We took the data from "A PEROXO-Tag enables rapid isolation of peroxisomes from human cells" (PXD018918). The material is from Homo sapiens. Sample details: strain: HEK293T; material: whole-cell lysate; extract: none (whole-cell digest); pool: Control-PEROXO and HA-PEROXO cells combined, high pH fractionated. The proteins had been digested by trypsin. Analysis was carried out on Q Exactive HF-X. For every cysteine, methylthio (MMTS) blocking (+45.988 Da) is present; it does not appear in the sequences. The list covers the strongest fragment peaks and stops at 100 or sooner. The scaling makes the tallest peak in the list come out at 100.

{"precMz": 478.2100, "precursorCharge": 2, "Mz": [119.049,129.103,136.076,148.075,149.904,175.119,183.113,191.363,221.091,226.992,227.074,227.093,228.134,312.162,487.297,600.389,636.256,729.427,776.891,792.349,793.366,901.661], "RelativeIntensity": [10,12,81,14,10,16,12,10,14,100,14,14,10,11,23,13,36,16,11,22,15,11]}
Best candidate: YGVGTCGPR (almost certain, 98%)
Mods: only the fixed ones | Elemental formula: C39H62N12O12S2 | Precursor error: +0.3 ppm | Cleavages seen: 4 of 8 | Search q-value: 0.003 | Protein match: Serine palmitoyltransferase 1 (SPTLC1, O15269) | Residues: 128-136 | Protein's organism: Homo sapiens | Neutral mass: 954.405 Da | Order not shown by the fragments: G4-P8
Fragment annotation:
y1: 175.119
y6: 636.256
y8: 792.349
b2: 221.091
y3-NH3: 312.162
Y immonium: 136.076